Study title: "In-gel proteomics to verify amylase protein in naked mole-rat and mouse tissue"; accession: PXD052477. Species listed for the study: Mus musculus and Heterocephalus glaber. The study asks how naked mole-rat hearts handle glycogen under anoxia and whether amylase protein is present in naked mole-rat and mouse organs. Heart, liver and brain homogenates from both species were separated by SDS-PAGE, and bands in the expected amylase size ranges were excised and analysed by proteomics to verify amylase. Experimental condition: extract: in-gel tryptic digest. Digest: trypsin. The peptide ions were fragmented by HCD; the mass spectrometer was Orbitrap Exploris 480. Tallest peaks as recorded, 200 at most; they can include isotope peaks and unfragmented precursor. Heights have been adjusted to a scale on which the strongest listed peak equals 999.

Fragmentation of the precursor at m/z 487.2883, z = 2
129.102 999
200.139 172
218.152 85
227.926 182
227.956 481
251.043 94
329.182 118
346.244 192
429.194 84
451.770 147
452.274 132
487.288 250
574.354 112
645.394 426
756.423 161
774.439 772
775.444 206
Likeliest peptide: AKEALDKAK, probability 0.99
PTMs: none; Elemental formula: C42H76N12O14; Explained intensity: 82%; Bonds covered: 6 of 8; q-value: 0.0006; Precursor neutral mass: 972.562 Da; Residues the ladder does not order: L5-D6, A8-K9
Peak labels:
129.102  y1-H2O
200.139  b2
218.152  y2
329.182  b3
346.244  y3
451.770  y8++
452.274  y8++ M+1
487.288  parent++
574.354  y5
645.394  y6
756.423  b7
774.439  y7
775.444  y7 M+1